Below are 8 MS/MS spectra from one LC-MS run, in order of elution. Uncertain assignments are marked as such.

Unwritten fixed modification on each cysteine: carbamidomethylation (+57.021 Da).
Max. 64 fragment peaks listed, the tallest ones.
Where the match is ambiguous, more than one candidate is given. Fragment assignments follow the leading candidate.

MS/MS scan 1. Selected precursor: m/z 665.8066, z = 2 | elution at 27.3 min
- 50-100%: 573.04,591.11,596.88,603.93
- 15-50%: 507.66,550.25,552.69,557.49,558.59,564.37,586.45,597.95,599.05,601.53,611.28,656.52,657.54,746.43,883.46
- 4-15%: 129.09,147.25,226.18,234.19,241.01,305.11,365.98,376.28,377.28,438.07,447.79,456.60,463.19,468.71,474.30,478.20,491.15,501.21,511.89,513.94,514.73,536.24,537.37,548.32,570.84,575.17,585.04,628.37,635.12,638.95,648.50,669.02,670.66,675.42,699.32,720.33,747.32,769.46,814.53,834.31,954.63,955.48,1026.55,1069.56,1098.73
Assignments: no assignments
Peptide: no confident match

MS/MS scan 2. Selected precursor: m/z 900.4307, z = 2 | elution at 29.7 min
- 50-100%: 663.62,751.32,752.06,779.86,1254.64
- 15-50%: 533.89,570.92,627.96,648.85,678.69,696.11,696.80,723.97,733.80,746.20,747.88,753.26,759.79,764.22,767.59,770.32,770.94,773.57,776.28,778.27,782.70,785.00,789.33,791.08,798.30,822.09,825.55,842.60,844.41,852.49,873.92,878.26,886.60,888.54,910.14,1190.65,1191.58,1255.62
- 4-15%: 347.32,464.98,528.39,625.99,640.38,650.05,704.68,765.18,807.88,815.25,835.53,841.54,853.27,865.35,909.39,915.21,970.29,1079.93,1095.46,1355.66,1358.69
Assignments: no assignments
Peptide: unassigned

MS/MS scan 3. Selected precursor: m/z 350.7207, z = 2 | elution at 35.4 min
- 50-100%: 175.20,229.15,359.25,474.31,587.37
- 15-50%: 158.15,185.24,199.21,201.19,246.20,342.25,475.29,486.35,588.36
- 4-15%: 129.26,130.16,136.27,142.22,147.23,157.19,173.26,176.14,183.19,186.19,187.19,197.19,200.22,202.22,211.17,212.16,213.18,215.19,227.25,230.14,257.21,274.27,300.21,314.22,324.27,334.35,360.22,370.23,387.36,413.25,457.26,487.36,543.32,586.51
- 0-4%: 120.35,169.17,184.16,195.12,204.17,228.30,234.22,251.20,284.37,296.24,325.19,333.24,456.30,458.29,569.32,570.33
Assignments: no assignments
Peptide: no reliable match

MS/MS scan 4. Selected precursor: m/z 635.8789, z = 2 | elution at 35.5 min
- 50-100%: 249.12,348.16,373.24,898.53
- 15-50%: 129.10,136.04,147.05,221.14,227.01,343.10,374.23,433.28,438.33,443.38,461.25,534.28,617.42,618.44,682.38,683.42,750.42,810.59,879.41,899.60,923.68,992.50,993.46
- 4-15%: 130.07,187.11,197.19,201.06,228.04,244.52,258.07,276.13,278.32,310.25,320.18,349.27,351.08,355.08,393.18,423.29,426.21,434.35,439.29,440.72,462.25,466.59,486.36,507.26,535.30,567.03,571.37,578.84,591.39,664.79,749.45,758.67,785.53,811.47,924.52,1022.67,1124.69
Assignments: no assignments
Peptide: unknown

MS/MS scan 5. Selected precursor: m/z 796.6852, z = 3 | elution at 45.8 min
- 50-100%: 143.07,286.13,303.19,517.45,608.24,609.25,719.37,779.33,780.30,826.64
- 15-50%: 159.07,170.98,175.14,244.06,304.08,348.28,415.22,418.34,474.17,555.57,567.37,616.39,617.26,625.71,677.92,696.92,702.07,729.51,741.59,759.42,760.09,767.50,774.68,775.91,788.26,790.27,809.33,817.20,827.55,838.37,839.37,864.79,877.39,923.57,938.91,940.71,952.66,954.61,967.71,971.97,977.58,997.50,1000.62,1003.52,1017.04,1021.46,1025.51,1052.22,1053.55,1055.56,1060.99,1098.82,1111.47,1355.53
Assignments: no assignments
Peptide: none found

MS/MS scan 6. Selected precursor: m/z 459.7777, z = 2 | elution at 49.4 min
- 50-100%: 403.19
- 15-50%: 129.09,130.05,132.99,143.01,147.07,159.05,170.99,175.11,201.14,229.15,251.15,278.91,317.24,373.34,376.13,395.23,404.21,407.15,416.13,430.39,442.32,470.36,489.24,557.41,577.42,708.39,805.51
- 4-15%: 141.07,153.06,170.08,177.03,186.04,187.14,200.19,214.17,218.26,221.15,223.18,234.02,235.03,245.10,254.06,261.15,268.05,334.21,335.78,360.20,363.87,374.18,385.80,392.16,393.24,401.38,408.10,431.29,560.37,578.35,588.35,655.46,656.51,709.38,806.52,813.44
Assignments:
147.07	y1 +K
218.26	y2 +A
317.24	y3 +V
430.39	y4 +I
577.42	y5 +F
708.39	y6 +M
805.51	y7 +P
403.19	y7^2+
489.24	b4
129.09	y1-18
200.19	y2-18
201.14	y2-17
560.37	y5-17
578.35	y5 iso1
709.38	y6 iso1
806.52	y7 iso1
Peptide: IPMFIVAK (confidence 0.99)
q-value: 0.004
Residues the ladder does not order: none

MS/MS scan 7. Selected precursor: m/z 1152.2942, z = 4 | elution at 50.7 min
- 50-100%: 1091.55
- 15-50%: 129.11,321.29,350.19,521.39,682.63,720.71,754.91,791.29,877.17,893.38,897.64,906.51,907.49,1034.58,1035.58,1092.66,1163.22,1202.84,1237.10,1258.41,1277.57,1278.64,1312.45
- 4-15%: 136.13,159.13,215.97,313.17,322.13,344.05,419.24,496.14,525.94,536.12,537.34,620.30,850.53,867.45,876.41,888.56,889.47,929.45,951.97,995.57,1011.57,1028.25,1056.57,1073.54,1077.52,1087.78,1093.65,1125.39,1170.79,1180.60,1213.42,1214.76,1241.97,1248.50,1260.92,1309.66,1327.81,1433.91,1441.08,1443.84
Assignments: no assignments
Peptide: no peptide assigned

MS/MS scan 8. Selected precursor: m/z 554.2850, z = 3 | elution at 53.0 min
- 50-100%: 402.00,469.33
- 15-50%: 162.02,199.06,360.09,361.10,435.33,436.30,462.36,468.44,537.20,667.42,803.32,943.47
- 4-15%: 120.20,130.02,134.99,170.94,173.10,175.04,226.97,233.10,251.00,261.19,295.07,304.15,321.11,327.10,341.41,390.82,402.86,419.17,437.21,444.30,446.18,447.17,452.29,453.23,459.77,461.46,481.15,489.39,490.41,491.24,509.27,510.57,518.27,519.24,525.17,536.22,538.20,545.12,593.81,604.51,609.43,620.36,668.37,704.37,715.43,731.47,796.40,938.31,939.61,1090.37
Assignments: no assignments
Peptide: unknown

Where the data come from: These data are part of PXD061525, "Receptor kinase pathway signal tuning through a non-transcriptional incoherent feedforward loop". The sample was obtained from Arabidopsis thaliana. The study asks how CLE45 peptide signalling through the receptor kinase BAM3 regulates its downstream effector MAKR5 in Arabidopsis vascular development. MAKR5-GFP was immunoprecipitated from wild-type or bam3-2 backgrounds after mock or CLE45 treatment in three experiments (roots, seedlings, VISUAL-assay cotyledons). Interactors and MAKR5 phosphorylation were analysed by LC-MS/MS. The sample: treatment: CLE45 peptide; material: roots; dose: 20 nM; time: 3 h treatment; extract: anti-GFP immunoprecipitate, gel lane 15-250 kDa. Cleaved with trypsin. Source instrument: Orbitrap Fusion. MS2 resolution: low (0.5 m/z tolerance).